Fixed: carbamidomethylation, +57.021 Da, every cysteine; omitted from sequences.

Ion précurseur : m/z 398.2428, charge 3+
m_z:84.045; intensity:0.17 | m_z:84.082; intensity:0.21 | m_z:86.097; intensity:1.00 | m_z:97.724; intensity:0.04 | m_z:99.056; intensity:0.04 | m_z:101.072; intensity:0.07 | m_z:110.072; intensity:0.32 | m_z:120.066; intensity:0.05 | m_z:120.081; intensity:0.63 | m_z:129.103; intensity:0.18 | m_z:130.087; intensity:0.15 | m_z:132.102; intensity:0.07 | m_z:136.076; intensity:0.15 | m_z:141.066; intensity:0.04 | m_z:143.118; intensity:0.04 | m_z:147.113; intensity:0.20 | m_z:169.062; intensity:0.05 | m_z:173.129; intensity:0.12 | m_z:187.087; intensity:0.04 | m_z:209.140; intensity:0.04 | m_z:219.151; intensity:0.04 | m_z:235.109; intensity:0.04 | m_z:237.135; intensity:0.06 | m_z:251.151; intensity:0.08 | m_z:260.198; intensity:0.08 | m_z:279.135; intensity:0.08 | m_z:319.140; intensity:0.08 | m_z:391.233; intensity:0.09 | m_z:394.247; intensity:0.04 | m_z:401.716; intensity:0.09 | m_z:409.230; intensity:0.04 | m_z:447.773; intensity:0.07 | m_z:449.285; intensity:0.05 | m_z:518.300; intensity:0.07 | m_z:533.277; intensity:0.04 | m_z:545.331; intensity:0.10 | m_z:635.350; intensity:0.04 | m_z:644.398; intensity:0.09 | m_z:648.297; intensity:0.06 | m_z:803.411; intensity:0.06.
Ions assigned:
147.11 → y(1) +K
260.20 → y(2) +I
545.33 → y(5) +GDI
644.40 → y(6) +V
391.23 → y(7)++ +H
447.77 → y(8)++ +L
129.10 → y(1)-H2O
130.09 → y(1)-NH3
169.06 → b(2)-NH3
394.25 → b(4)-H2O
803.41 → b(8)-NH3
401.72 → b(8)-H2O++
101.07 → a(1)
209.14 → int(HV-CO)
237.14 → int(HV)
251.15 → int(LH)
84.05 → immonium Q-NH3
84.08 → immonium K-NH3
86.10 → immonium L/I
110.07 → immonium H
Top hit: QGLLHVGDIIK
How sure: 0.99
Modifications: none | Molecular formula: C54H93N15O15 | Calculated mass: 1191.6976 Da | Share of listed intensity explained: 64% | Bond coverage: 6 of 10 | From protein: Membrane palmitoylated protein 2 (NEMVEDRAFT_v1g116416, A7SFE0) | Organism: Nematostella vectensis | Measured neutral mass: 1191.707 Da | Residues whose order the peaks leave open: Q1-L3, G7-I9

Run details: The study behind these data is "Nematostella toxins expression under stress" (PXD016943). Taxon: Nematostella vectensis. Conditions of this sample: material: whole polyps (3 females pooled); strain: North Carolina population; treatment: control (20 °C, normal conditions). Protease used: trypsin. Mass spectrometer: Q Exactive. Fragmentation method: HCD.